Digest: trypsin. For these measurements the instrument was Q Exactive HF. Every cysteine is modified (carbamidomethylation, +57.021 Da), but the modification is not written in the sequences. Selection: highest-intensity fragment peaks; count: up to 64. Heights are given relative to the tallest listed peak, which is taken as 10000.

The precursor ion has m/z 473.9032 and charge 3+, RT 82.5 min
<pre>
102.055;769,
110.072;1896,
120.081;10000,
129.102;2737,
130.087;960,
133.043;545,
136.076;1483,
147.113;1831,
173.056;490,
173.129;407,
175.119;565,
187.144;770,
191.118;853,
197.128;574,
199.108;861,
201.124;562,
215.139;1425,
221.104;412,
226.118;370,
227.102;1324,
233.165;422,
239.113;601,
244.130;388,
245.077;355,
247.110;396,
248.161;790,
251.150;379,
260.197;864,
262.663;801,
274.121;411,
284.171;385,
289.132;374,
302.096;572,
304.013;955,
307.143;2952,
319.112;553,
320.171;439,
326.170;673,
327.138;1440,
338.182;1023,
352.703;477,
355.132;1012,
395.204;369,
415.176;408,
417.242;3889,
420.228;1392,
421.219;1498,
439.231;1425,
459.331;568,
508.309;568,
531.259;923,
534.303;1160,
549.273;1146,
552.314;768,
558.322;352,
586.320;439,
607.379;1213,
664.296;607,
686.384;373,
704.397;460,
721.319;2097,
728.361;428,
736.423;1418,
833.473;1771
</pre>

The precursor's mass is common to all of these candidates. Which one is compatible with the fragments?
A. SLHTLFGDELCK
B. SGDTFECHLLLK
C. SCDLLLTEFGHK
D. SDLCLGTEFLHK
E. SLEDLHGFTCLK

Candidate A, SLHTLFGDELCK.

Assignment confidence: very strong
Assignments:
mz,ion
147.113,y1 +K
307.143,y2 +C
420.228,y3 +L
549.273,y4 +E
664.296,y5 +D
721.319,y6 +G
201.124,b2 +SL
338.182,b3 +H
439.231,b4 +T
552.314,b5 +L
129.102,y1-H2O
130.087,y1-NH3
289.132,y2-H2O
531.259,y4-H2O
320.171,b3-H2O
421.219,b4-H2O
534.303,b5-H2O
173.129,a2
173.056,internal GD
187.144,internal TL-CO
197.128,internal TL-H2O
215.139,internal TL
221.104,internal HT-H2O
239.113,internal HT
245.077,internal DE
251.150,internal LH
274.121,internal LC
302.096,internal GDE
102.055,immonium E
110.072,immonium H
120.081,immonium F
133.043,immonium C(cam)